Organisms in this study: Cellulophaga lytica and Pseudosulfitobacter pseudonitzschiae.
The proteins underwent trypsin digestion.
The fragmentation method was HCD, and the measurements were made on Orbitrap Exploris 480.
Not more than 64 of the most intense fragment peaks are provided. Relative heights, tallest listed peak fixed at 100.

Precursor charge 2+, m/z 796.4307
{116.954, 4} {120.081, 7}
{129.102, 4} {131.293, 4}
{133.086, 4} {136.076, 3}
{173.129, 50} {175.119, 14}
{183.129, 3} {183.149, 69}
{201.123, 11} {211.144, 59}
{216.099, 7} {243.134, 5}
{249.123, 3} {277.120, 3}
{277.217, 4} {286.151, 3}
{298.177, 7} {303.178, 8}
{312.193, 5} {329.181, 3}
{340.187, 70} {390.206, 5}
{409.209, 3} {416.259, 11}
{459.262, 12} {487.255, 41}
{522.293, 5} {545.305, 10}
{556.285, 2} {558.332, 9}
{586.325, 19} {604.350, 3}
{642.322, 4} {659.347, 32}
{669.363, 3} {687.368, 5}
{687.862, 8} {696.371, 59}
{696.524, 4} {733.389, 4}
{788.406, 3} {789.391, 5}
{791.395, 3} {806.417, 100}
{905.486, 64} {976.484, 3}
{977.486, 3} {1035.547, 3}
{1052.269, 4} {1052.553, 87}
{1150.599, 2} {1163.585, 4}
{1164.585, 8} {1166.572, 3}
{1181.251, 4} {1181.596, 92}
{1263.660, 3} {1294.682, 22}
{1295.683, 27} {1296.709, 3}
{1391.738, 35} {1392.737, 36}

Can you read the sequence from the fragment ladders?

The precursor appears at m/z 796.4307 with charge 2+; its neutral mass is 1590.847 Da.

y-ion ladder, read starting at the C-terminus, from H2O plus a proton (19.018):
y1 175.119: +156.101 = R
y2 303.178: +128.059 = Q
y3 416.259: +113.081 = L/I
y4 545.305: +129.046 = E
y5 659.347: +114.042 = N
y6 806.417: +147.070 = F
y7 905.486: +99.069 = V
y8 1052.553: +147.067 = F
y9 1181.596: +129.043 = E
y10 1294.682: +113.086 = L/I
y11 1391.738: +97.056 = P
From: last y ion; to: whole peptide (MH+); difference: 200.12 = a gap that could be L/I + S, or T + V

The b series is read from the N-terminus and starts from a proton (1.007):
b2 201.123: +200.116 = a gap that could be L/I + S, or T + V
b3 298.177: +97.054 = P
b? 687.368: +389.191 = a gap, not read here

What the steps support is [200.116 Da]PLEFVFNELQR; they leave the rest open. Read L as L or I.

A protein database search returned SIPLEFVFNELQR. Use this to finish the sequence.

SI weighs 200.116, for the gap of 200.116.
Whole peptide: calculated 1590.841 Da, measured 1590.847.

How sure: confident, 99%
Peak identities: 806.417 y6 | 1181.596 y9 | 1052.553 y8 | 340.187 internal-PLE | 183.149 internal-IP-CO | 905.486 y7 | 696.371 y11^2 | 211.144 internal-IP | 173.129 a2 | 487.255 internal-PLEF | 1392.737 y11 isotope | 1391.738 y11 | 659.347 y5 | 1295.683 y10 isotope | 1294.682 y10 | 586.325 internal-PLEFV | 175.119 y1 | 201.123 b2 | 416.259 y3 | 545.305 y4 | 303.178 y2 | 687.862 y11-NH3^2 | 120.081 F immonium | 298.177 b3 | 522.293 b5-H2O | 687.368 b6 | 789.391 y6-NH3 | 390.206 internal-LEF | 243.134 internal-LE | 733.389 internal-PLEFVF | 1163.585 y9-H2O | 642.322 y5-NH3 | 277.120 internal-EF | 788.406 y6-H2O | 669.363 b6-H2O | 286.151 y2-NH3 | 249.123 internal-EF-CO